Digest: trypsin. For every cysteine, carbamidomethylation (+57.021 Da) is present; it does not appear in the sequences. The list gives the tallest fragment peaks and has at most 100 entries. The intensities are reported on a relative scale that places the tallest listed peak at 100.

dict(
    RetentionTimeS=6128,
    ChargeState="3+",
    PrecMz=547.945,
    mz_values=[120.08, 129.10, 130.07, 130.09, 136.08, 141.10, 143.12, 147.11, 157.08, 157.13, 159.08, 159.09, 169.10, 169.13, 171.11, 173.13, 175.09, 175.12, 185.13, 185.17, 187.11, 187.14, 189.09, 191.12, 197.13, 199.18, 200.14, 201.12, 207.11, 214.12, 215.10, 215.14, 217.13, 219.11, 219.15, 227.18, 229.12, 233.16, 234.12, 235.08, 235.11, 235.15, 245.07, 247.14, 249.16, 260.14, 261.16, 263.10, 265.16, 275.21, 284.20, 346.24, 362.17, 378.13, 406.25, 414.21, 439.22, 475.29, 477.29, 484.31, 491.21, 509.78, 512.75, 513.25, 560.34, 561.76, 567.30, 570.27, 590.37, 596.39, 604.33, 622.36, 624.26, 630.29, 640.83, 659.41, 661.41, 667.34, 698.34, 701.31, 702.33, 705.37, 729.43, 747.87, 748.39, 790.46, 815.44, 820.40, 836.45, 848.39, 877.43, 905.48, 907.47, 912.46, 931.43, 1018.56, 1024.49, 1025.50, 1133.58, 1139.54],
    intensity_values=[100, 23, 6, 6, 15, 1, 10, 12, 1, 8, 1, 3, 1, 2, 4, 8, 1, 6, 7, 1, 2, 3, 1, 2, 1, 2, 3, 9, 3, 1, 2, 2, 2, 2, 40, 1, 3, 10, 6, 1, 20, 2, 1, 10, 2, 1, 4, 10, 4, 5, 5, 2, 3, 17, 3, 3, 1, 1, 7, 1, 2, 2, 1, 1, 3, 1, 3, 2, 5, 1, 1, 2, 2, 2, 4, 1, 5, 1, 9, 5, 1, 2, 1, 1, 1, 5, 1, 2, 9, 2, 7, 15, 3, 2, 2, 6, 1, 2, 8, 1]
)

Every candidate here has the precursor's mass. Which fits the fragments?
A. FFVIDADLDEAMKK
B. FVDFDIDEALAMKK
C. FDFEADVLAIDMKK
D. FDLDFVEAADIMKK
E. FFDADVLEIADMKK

B, sequence FVDFDIDEALAMKK. Matched b and y ions: 5 for A, 18 for B, 5 for C, 7 for D and 4 for E.

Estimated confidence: 0.99
Explained peaks: y(1) at 147.11, y(2) at 275.21, y(3) at 406.25, y(4) at 477.29, y(5) at 590.37, y(6) at 661.41, y(7) at 790.46, y(8) at 905.48, y(9) at 1018.56, y(9)(2+) at 509.78, y(10) at 1133.58, y(10)(2+) at 567.30, y(11)(2+) at 640.83, y(12)(2+) at 698.34, y(13)(2+) at 747.87, b(2) at 247.14, b(3) at 362.17, b(5) at 624.26, y(1)-H2O at 129.10, y(1)-NH3 at 130.09, a(2) at 219.15, internal AL-CO at 157.13, internal AL at 185.13, internal VD-CO at 187.11, internal DI-CO at 201.12, internal VD at 215.10, internal DI at 229.12, internal DF-CO at 235.11, internal DE at 245.07, internal MK at 260.14, internal DF at 263.10, internal DFD at 378.13, internal DFDI at 491.21, immonium F at 120.08